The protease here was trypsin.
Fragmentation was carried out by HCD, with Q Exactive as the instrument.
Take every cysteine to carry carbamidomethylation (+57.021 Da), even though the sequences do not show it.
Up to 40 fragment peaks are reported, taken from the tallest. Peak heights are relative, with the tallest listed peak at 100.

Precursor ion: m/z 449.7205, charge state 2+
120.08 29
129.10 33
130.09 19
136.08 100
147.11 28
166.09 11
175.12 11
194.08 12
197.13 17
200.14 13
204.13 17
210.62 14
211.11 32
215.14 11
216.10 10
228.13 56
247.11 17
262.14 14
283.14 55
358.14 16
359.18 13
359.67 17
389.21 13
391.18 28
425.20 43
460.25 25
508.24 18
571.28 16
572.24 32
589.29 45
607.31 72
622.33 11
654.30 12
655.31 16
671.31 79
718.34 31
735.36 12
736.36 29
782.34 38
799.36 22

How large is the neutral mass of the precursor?
897.426 Da; that is (m/z − 1.00728) times 2.

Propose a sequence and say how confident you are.
- VQVM(ox)YDK (99%)

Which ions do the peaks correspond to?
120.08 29 unknown
129.10 33 y1-18
130.09 19 y1-17
136.08 100 imm. Y
147.11 28 y1
166.09 11 unknown
175.12 11 unknown
194.08 12 unknown
197.13 17 unknown
200.14 13 a2
204.13 17 unknown
210.62 14 unknown
211.11 32 b2-17
215.14 11 unknown
216.10 10 unknown
228.13 56 b2
247.11 17 internal VM(ox)
262.14 14 y2
283.14 55 unknown
358.14 16 unknown
359.18 13 unknown
359.67 17 unknown
389.21 13 unknown
391.18 28 y6-18^2
425.20 43 y3
460.25 25 unknown
508.24 18 y4-64
571.28 16 unknown
572.24 32 y4
589.29 45 unknown
607.31 72 y5-64
622.33 11 unknown
654.30 12 unknown
655.31 16 unknown
671.31 79 y5
718.34 31 unknown
735.36 12 unknown
736.36 29 unknown
782.34 38 y6-17
799.36 22 y6

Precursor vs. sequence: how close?
Calc. m/z 449.7206, error -0.2 ppm.

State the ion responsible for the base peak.
Peak m/z 136.08 -> imm. Y: the immonium ion of tyrosine.

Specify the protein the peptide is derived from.
Small ribosomal subunit protein cS22 (PSRP2, Q8VYM4), residues 105 to 111; the same sequence is also encoded elsewhere (other genes: 2).

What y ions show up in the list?
y1, y2, y3, y4, y5 and y6.